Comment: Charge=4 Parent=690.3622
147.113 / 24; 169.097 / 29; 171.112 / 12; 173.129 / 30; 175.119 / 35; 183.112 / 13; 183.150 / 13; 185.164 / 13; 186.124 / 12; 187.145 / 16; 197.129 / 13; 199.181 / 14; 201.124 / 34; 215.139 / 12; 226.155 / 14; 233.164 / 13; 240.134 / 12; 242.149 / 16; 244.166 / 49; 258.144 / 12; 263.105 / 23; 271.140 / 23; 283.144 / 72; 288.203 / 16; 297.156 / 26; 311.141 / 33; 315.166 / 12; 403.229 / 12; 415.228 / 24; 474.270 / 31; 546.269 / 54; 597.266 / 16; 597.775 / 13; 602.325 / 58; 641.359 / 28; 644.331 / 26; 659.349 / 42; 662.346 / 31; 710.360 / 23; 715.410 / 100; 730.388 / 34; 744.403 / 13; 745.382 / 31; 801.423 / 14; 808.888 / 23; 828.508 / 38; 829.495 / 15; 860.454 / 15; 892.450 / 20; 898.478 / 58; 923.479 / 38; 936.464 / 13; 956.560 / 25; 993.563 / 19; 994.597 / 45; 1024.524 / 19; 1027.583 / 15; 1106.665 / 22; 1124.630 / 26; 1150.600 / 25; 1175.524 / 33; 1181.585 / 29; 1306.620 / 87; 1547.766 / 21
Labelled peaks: 175.119 [y1 +R]; 403.229 [y3 +VE]; 474.270 [y4 +A]; 602.325 [y5 +Q]; 715.410 [y6 +L]; 828.508 [y7 +I]; 956.560 [y8 +Q]; 1027.583 [y9 +A]; 1124.630 [y10 +P]; 597.266 [b11(2+)]; 1306.620 [b12 +L]; 710.360 [b13(2+) +L]; 1547.766 [b14 +Q]; 1175.524 [b11-H2O]; 808.888 [b15-H2O(2+)]; 171.112 [a2]; 242.149 [a3]; 297.156 [PAQ internal]
Best hit: TPAHNTHSPSYLLQSPAQILQAVER
Estimated confidence: secure
Calculated monoisotopic mass: 2757.4198 Da
Mass error: -0.0 ppm
Intensity explained: 35%
Source protein: Utrophin isoform X1 (utrn, A0AC58INB8)
Protein's organism: Danio rerio

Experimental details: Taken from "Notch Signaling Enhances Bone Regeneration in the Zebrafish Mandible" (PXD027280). Source species: Danio rerio. Sample details: material: regenerating mandible tissue. Enzymatic digestion was performed using trypsin. The experiment used Q Exactive HF as its mass spectrometer. Multiply charged fragments may be listed at their singly charged m/z, since the data were charge-deconvoluted.